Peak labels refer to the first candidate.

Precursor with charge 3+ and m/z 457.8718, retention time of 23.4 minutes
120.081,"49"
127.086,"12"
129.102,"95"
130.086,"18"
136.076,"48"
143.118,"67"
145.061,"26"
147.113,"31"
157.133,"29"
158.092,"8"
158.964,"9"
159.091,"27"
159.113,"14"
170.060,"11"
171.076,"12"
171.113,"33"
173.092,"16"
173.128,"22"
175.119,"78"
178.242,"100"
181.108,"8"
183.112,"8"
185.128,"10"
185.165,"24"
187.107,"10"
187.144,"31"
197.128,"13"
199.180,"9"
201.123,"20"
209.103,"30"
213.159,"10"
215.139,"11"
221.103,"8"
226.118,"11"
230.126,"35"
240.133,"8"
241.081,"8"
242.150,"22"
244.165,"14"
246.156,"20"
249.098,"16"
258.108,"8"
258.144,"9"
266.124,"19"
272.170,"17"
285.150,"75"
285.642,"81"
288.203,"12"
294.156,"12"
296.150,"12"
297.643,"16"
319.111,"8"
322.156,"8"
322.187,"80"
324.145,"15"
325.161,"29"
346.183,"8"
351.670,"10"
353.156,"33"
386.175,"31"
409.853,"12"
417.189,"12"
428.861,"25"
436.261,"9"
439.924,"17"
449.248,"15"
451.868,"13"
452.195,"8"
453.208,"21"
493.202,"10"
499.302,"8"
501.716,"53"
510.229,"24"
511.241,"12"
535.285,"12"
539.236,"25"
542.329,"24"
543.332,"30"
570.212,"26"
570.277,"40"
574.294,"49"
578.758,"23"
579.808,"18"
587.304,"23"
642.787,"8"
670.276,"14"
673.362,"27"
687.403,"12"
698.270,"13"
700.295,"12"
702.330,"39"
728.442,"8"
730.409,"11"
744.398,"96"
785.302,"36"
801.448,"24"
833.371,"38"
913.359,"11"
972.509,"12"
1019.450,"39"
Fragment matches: y1 175.119, y2 322.187, y3^2+ 230.126, y4 587.304, y4^2+ 294.156, y5 702.330, y5^2+ 351.670, y6 833.371, y6^2+ 417.189, y7 1019.450, y7^2+ 510.229, y8^2+ 578.758, y8^3+ 386.175, y9^3+ 409.853, y10^2+ 642.787, y10^3+ 428.861, b2 145.061, b4 353.156, b5 539.236, b6 670.276, b7 785.302, b8 913.359, y1-NH3 158.092, y4-NH3 570.277, y4-NH3^2+ 285.642, y7-NH3^2+ 501.716, a4 325.161, a5 511.241, p-H2O^3+ 451.868, p-NH3^3+ 452.195, internal-GAH 266.124, internal-HWMD 570.212, Imm-F 120.081, Imm-W 159.091
Suggested sequence: SGAHWMDQHFR [99%]
Modifications: none
Elemental formula: C60H82N20O16S
Explained intensity: 41%
Cleavages seen: 10 of 10
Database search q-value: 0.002
Cleavage: one end was not made by the enzyme
Residues whose order the peaks leave open: none

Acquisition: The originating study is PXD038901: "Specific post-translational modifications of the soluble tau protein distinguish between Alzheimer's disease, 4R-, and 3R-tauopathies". Taxon: Homo sapiens. Enzyme used for proteolysis: trypsin. Spectra were acquired by HCD fragmentation; the instrument was Orbitrap Fusion Lumos.